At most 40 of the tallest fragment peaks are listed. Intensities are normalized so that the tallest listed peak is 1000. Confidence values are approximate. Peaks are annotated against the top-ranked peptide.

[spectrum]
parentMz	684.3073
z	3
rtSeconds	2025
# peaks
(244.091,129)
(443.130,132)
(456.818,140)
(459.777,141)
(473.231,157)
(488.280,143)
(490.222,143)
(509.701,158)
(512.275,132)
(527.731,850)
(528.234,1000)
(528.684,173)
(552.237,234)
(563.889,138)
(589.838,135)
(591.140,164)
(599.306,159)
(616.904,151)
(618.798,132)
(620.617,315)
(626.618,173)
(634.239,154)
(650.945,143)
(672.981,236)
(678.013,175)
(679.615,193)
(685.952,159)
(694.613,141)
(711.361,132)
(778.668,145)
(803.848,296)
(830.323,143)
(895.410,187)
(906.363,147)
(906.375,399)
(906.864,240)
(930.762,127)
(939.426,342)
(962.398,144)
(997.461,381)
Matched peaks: 488.280 y4; 527.731 y8++; 895.410 y15++; 997.461 b10; 599.306 y5-H2O; 244.091 b3-H2O; 490.222 b10-H2O++; 528.234 y8++ isotope
Best match: SSSALGDHLEPPY[Phospho]EIEAR (confidence 60%)

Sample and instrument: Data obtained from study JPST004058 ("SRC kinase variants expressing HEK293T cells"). Sample organism: Homo sapiens. Experimental condition: strain: HEK293T; material: cell lysate; extract: TiO2 phosphopeptide enrichment. Enzyme: trypsin.